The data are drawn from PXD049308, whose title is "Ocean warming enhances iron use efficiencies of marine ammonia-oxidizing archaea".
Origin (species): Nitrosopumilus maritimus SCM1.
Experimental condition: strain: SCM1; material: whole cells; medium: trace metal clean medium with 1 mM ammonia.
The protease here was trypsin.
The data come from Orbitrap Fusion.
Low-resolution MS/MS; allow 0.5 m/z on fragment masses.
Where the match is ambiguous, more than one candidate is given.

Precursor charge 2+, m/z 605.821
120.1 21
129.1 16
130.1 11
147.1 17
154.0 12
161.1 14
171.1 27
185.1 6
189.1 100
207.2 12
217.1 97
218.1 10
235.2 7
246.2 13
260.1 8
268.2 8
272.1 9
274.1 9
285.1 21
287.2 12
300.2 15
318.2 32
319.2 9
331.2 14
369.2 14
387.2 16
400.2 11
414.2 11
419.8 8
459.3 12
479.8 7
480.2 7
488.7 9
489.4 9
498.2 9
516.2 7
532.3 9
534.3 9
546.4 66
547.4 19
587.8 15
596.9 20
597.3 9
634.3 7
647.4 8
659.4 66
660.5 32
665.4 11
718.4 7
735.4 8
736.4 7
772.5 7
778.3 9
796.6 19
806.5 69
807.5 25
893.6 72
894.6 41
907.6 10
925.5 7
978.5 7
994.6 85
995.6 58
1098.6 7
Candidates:
* SETSFISQAIK	secure, 99%
Modified residues: none
Calculated mass: 1209.6241 Da
Explained intensity: 71%
Bonds covered: 9 of 10
Species: Nitrosopumilus maritimus
Measured neutral mass: 1209.627 Da
Residues whose order the peaks leave open: S1-E2
Labelled peaks: y(1) 147.1, y(2) 260.1, y(3) 331.2, y(4) 459.3, y(5) 546.4, y(6) 659.4, y(7) 806.5, y(8) 893.6, y(9) 994.6, b(2) 217.1, b(3) 318.2, b(6) 665.4, y(1)-H2O 129.1, b(3)-H2O 300.2, b(4)-H2O 387.2, b(5)-H2O 534.3, b(6)-H2O 647.4, b(7)-NH3 735.4, a(2) 189.1, precursor-H2O++ 596.9, imm F 120.1, y(5) 13C 547.4, y(6) 13C 660.5, y(7) 13C 807.5, y(8) 13C 894.6, y(9) 13C 995.6